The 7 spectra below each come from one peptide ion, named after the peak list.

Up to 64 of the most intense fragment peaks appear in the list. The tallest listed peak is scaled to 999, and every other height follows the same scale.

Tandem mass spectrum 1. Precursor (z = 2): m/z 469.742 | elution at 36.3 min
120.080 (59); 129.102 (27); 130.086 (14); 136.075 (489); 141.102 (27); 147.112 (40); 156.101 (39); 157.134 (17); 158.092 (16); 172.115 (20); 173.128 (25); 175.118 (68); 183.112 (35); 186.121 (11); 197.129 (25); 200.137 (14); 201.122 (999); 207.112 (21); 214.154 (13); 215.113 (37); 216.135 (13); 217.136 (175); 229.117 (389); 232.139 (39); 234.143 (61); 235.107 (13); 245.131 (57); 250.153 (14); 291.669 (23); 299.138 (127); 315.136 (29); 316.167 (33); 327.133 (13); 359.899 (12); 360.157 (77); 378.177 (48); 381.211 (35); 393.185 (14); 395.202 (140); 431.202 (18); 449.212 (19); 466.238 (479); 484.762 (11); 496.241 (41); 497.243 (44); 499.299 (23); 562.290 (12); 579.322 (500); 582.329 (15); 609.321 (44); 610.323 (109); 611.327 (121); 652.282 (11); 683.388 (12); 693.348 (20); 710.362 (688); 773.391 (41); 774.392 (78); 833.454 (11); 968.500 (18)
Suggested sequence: DIMLAYGR
Confidence: 0.99
Peak annotations:
120.080 (59) unassigned; 129.102 (27) unassigned; 130.086 (14) unassigned; 136.075 (489) immonium Y; 141.102 (27) unassigned; 147.112 (40) unassigned; 156.101 (39) unassigned; 157.134 (17) unassigned; 158.092 (16) y1-NH3; 172.115 (20) unassigned; 173.128 (25) unassigned; 175.118 (68) y1; 183.112 (35) unassigned; 186.121 (11) unassigned; 197.129 (25) unassigned; 200.137 (14) unassigned; 201.122 (999) a2; 207.112 (21) int AY-CO; 214.154 (13) unassigned; 215.113 (37) y2-NH3; 216.135 (13) unassigned; 217.136 (175) int IM-CO; 229.117 (389) b2; 232.139 (39) y2; 234.143 (61) unassigned; 235.107 (13) int AY; 245.131 (57) int IM; 250.153 (14) unassigned; 291.669 (23) unassigned; 299.138 (127) unassigned; 315.136 (29) unassigned; 316.167 (33) int MLA; 327.133 (13) unassigned; 359.899 (12) unassigned; 360.157 (77) b3; 378.177 (48) y3-NH3; 381.211 (35) unassigned; 393.185 (14) unassigned; 395.202 (140) y3; 431.202 (18) unassigned; 449.212 (19) y4-NH3; 466.238 (479) y4; 484.762 (11) unassigned; 496.241 (41) unassigned; 497.243 (44) unassigned; 499.299 (23) unassigned; 562.290 (12) y5-NH3; 579.322 (500) y5; 582.329 (15) unassigned; 609.321 (44) unassigned; 610.323 (109) unassigned; 611.327 (121) unassigned; 652.282 (11) unassigned; 683.388 (12) unassigned; 693.348 (20) unassigned; 710.362 (688) y6; 773.391 (41) unassigned; 774.392 (78) unassigned; 833.454 (11) unassigned; 968.500 (18) unassigned

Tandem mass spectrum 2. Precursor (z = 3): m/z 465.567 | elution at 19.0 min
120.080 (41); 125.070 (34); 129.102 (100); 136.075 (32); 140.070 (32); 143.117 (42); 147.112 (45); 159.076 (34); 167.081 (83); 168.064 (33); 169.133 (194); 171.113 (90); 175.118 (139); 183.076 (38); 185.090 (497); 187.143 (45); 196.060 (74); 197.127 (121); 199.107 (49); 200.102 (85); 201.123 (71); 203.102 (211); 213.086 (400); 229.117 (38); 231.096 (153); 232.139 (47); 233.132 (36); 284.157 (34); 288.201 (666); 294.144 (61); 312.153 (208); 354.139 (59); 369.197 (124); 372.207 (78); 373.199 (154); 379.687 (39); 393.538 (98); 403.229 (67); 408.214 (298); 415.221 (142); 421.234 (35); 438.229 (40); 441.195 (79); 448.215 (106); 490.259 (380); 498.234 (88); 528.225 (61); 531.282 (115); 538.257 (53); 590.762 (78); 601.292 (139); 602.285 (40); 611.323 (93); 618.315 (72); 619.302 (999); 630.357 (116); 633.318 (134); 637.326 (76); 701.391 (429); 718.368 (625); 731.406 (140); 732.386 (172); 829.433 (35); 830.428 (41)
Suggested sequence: TDHIAVM(ox)LEHGR
Confidence: 0.90
Peak annotations:
120.080 (41) unassigned; 125.070 (34) unassigned; 129.102 (100) unassigned; 136.075 (32) unassigned; 140.070 (32) unassigned; 143.117 (42) unassigned; 147.112 (45) unassigned; 159.076 (34) unassigned; 167.081 (83) unassigned; 168.064 (33) unassigned; 169.133 (194) unassigned; 171.113 (90) unassigned; 175.118 (139) y1; 183.076 (38) unassigned; 185.090 (497) unassigned; 187.143 (45) unassigned; 196.060 (74) unassigned; 197.127 (121) unassigned; 199.107 (49) unassigned; 200.102 (85) unassigned; 201.123 (71) unassigned; 203.102 (211) unassigned; 213.086 (400) unassigned; 229.117 (38) unassigned; 231.096 (153) unassigned; 232.139 (47) y2; 233.132 (36) unassigned; 284.157 (34) unassigned; 288.201 (666) unassigned; 294.144 (61) unassigned; 312.153 (208) unassigned; 354.139 (59) b3; 369.197 (124) y3; 372.207 (78) unassigned; 373.199 (154) unassigned; 379.687 (39) unassigned; 393.538 (98) y10^3+; 403.229 (67) unassigned; 408.214 (298) unassigned; 415.221 (142) unassigned; 421.234 (35) unassigned; 438.229 (40) unassigned; 441.195 (79) unassigned; 448.215 (106) unassigned; 490.259 (380) unassigned; 498.234 (88) y4; 528.225 (61) unassigned; 531.282 (115) unassigned; 538.257 (53) b5; 590.762 (78) unassigned; 601.292 (139) unassigned; 602.285 (40) unassigned; 611.323 (93) y5; 618.315 (72) unassigned; 619.302 (999) unassigned; 630.357 (116) unassigned; 633.318 (134) unassigned; 637.326 (76) b6; 701.391 (429) unassigned; 718.368 (625) unassigned; 731.406 (140) unassigned; 732.386 (172) unassigned; 829.433 (35) unassigned; 830.428 (41) unassigned

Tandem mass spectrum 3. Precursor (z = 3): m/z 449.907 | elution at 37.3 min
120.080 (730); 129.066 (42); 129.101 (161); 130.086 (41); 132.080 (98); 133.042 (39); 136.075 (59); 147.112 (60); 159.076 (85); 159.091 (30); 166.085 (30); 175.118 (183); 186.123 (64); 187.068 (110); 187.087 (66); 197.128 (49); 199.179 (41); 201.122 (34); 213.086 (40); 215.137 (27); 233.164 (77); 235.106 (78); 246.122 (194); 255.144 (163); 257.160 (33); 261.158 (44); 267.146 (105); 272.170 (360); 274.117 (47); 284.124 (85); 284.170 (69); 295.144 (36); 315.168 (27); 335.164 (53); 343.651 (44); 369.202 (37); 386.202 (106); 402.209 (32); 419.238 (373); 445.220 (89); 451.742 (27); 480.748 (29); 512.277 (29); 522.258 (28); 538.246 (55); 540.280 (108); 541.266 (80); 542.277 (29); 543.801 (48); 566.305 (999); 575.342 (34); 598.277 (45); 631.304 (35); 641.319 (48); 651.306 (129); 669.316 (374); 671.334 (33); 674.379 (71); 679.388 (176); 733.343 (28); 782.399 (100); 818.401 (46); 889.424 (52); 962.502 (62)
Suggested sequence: AGKEPGEIFFPR
Confidence: 0.99
Peak annotations:
120.080 (730) b3-H2O^2+; 129.066 (42) b2; 129.101 (161) unassigned; 130.086 (41) unassigned; 132.080 (98) unassigned; 133.042 (39) unassigned; 136.075 (59) unassigned; 147.112 (60) unassigned; 159.076 (85) unassigned; 159.091 (30) unassigned; 166.085 (30) unassigned; 175.118 (183) y1; 186.123 (64) int GK; 187.068 (110) unassigned; 187.087 (66) unassigned; 197.128 (49) unassigned; 199.179 (41) unassigned; 201.122 (34) unassigned; 213.086 (40) unassigned; 215.137 (27) unassigned; 233.164 (77) int IF-CO; 235.106 (78) unassigned; 246.122 (194) unassigned; 255.144 (163) y2-NH3; 257.160 (33) b3; 261.158 (44) int IF; 267.146 (105) int FF-CO; 272.170 (360) y2; 274.117 (47) unassigned; 284.124 (85) int EPG; 284.170 (69) unassigned; 295.144 (36) int FF; 315.168 (27) unassigned; 335.164 (53) b7^2+; 343.651 (44) unassigned; 369.202 (37) unassigned; 386.202 (106) b4; 402.209 (32) y3-NH3; 419.238 (373) y3; 445.220 (89) unassigned; 451.742 (27) unassigned; 480.748 (29) unassigned; 512.277 (29) a6; 522.258 (28) unassigned; 538.246 (55) unassigned; 540.280 (108) b6; 541.266 (80) unassigned; 542.277 (29) unassigned; 543.801 (48) unassigned; 566.305 (999) y4; 575.342 (34) unassigned; 598.277 (45) unassigned; 631.304 (35) unassigned; 641.319 (48) a7; 651.306 (129) b7-H2O; 669.316 (374) b7; 671.334 (33) unassigned; 674.379 (71) unassigned; 679.388 (176) y5; 733.343 (28) unassigned; 782.399 (100) b8; 818.401 (46) unassigned; 889.424 (52) unassigned; 962.502 (62) y8

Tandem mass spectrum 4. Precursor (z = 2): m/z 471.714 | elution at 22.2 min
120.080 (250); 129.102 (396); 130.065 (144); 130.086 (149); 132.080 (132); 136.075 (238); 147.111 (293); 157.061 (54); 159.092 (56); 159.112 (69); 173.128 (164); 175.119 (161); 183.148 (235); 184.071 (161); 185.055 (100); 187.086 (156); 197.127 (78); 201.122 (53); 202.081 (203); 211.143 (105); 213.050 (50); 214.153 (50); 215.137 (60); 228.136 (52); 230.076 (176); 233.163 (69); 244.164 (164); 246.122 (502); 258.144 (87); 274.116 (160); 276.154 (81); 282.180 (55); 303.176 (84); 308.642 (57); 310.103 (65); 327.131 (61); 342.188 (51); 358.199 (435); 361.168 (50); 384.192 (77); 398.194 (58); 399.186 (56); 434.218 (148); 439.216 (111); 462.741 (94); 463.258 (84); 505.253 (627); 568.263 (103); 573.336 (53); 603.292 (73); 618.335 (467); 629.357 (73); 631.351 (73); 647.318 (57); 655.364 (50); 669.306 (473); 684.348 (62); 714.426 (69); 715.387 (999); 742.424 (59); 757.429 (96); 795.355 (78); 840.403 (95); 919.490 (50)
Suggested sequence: SWTEYEK
Confidence: 0.98
Peak annotations:
120.080 (250) unassigned; 129.102 (396) y1-H2O; 130.065 (144) unassigned; 130.086 (149) y1-NH3; 132.080 (132) unassigned; 136.075 (238) immonium Y; 147.111 (293) y1; 157.061 (54) unassigned; 159.092 (56) immonium W; 159.112 (69) unassigned; 173.128 (164) unassigned; 175.119 (161) unassigned; 183.148 (235) unassigned; 184.071 (161) unassigned; 185.055 (100) unassigned; 187.086 (156) unassigned; 197.127 (78) unassigned; 201.122 (53) unassigned; 202.081 (203) unassigned; 211.143 (105) unassigned; 213.050 (50) unassigned; 214.153 (50) unassigned; 215.137 (60) unassigned; 228.136 (52) unassigned; 230.076 (176) unassigned; 233.163 (69) unassigned; 244.164 (164) unassigned; 246.122 (502) a2; 258.144 (87) y2-H2O; 274.116 (160) b2; 276.154 (81) y2; 282.180 (55) unassigned; 303.176 (84) unassigned; 308.642 (57) unassigned; 310.103 (65) unassigned; 327.131 (61) unassigned; 342.188 (51) unassigned; 358.199 (435) unassigned; 361.168 (50) unassigned; 384.192 (77) unassigned; 398.194 (58) unassigned; 399.186 (56) unassigned; 434.218 (148) unassigned; 439.216 (111) y3; 462.741 (94) unassigned; 463.258 (84) unassigned; 505.253 (627) unassigned; 568.263 (103) y4; 573.336 (53) unassigned; 603.292 (73) unassigned; 618.335 (467) unassigned; 629.357 (73) unassigned; 631.351 (73) unassigned; 647.318 (57) unassigned; 655.364 (50) unassigned; 669.306 (473) y5; 684.348 (62) unassigned; 714.426 (69) unassigned; 715.387 (999) unassigned; 742.424 (59) unassigned; 757.429 (96) unassigned; 795.355 (78) unassigned; 840.403 (95) unassigned; 919.490 (50) unassigned

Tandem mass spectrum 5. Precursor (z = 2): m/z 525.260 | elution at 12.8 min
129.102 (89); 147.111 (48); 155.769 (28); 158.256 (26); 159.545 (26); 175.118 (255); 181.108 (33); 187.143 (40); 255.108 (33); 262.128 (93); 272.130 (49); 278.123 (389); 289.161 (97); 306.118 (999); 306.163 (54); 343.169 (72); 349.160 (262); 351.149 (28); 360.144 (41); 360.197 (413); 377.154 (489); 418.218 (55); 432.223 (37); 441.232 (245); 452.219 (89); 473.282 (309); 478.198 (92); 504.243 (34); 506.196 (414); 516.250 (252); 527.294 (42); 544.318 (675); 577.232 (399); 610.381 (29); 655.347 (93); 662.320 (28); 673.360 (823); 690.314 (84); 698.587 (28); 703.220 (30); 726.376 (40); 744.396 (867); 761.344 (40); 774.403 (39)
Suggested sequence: (pyro)-QGHAEAIANR
Confidence: 0.99
Peak annotations:
129.102 (89) unassigned; 147.111 (48) unassigned; 155.769 (28) unassigned; 158.256 (26) unassigned; 159.545 (26) unassigned; 175.118 (255) y1; 181.108 (33) unassigned; 187.143 (40) unassigned; 255.108 (33) unassigned; 262.128 (93) unassigned; 272.130 (49) unassigned; 278.123 (389) a3; 289.161 (97) y2; 306.118 (999) b3; 306.163 (54) unassigned; 343.169 (72) y3-NH3; 349.160 (262) a4; 351.149 (28) unassigned; 360.144 (41) unassigned; 360.197 (413) y3; 377.154 (489) b4; 418.218 (55) unassigned; 432.223 (37) y8-H2O^2+; 441.232 (245) y8^2+; 452.219 (89) unassigned; 473.282 (309) y4; 478.198 (92) a5; 504.243 (34) unassigned; 506.196 (414) b5; 516.250 (252) p-H2O^2+; 527.294 (42) y5-NH3; 544.318 (675) y5; 577.232 (399) b6; 610.381 (29) unassigned; 655.347 (93) y6-H2O; 662.320 (28) a7; 673.360 (823) y6; 690.314 (84) b7; 698.587 (28) unassigned; 703.220 (30) unassigned; 726.376 (40) unassigned; 744.396 (867) y7; 761.344 (40) unassigned; 774.403 (39) unassigned

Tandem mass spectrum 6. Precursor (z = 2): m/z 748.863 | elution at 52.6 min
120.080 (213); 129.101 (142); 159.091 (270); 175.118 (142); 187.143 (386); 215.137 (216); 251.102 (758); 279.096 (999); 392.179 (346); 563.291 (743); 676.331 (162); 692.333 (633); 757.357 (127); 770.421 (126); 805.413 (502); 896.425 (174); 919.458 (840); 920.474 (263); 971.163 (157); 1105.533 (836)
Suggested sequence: DYIWNLEGPYAR
Confidence: 0.99
Peak annotations:
120.080 (213) unassigned; 129.101 (142) unassigned; 159.091 (270) immonium W; 175.118 (142) y1; 187.143 (386) unassigned; 215.137 (216) unassigned; 251.102 (758) a2; 279.096 (999) b2; 392.179 (346) b3; 563.291 (743) y5; 676.331 (162) unassigned; 692.333 (633) y6; 757.357 (127) unassigned; 770.421 (126) unassigned; 805.413 (502) y7; 896.425 (174) unassigned; 919.458 (840) y8; 920.474 (263) unassigned; 971.163 (157) unassigned; 1105.533 (836) y9

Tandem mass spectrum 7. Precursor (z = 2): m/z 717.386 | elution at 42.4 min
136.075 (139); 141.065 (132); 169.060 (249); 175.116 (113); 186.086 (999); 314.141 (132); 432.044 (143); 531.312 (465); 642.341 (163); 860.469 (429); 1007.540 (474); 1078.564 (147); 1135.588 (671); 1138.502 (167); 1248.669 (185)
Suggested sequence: GQIGAFSIEPSTVK
Confidence: 0.90
Peak annotations:
136.075 (139) unassigned; 141.065 (132) unassigned; 169.060 (249) b2-NH3; 175.116 (113) unassigned; 186.086 (999) b2; 314.141 (132) unassigned; 432.044 (143) unassigned; 531.312 (465) y5; 642.341 (163) y6-H2O; 860.469 (429) y8; 1007.540 (474) y9; 1078.564 (147) y10; 1135.588 (671) y11; 1138.502 (167) unassigned; 1248.669 (185) y12

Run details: The sample material stems from Caenorhabditis elegans. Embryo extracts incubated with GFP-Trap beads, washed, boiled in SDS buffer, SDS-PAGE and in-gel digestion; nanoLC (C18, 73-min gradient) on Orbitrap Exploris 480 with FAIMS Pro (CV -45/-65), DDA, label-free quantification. Experimental condition: material: embryos; treatment: heat stress (26 °C); extract: GFP-Trap immunoprecipitation. Cleavage enzyme: trypsin. Mass spectrometer: Orbitrap Exploris 480. Fragmentation method: HCD.